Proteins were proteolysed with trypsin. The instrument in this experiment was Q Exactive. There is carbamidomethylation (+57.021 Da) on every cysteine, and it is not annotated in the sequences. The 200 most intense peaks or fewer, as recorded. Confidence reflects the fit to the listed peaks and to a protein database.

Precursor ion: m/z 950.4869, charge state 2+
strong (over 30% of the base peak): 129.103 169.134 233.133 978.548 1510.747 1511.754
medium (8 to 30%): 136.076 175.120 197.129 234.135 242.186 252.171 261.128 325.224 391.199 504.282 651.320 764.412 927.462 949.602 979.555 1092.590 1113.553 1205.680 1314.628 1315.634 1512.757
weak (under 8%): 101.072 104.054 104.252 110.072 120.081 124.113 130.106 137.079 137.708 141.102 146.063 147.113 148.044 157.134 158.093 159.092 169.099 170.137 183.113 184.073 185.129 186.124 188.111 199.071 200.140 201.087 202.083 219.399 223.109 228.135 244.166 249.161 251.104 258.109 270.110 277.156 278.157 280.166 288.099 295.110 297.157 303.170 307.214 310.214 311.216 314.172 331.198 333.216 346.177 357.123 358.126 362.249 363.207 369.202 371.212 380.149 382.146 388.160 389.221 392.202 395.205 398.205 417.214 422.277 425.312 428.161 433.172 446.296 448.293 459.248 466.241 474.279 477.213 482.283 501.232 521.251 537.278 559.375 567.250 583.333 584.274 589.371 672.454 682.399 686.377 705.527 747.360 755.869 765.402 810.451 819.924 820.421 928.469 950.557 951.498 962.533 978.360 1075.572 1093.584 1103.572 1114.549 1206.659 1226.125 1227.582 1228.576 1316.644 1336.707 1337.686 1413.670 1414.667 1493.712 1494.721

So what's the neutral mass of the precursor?
The value is 1898.959 Da, the product of (m/z − 1.00728) and 2.

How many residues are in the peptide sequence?
Residues: 17.

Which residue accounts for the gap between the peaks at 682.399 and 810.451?
Observed 128.052, residue mass 128.059, matched to glutamine (Q).

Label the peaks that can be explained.
immonium Q	101.072
immonium M	104.054
immonium H	110.072
immonium Y	136.076
immonium Y 13C	137.079
a2	157.134
y1-NH3	158.093
y1	175.120
b2	185.129
b3	314.172
y3	369.202
y4	482.283
y5	583.333
y6	682.399
y7	810.451
y9	978.548
y9 13C	979.555
y10-NH3	1075.572
y10	1092.590
y10 13C	1093.584
y11	1205.680
y12	1336.707

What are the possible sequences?
LAESYMINPAQVTIGHR
Confidence: firm
Likely also present: M(ox)LKPVSNWYINAAGYR (2+), giving b2 261.128, b3 389.221, y3 395.205, y4 466.241, y5 537.278, y6 651.320, y9 1113.553, y11 1314.628, y13 1510.747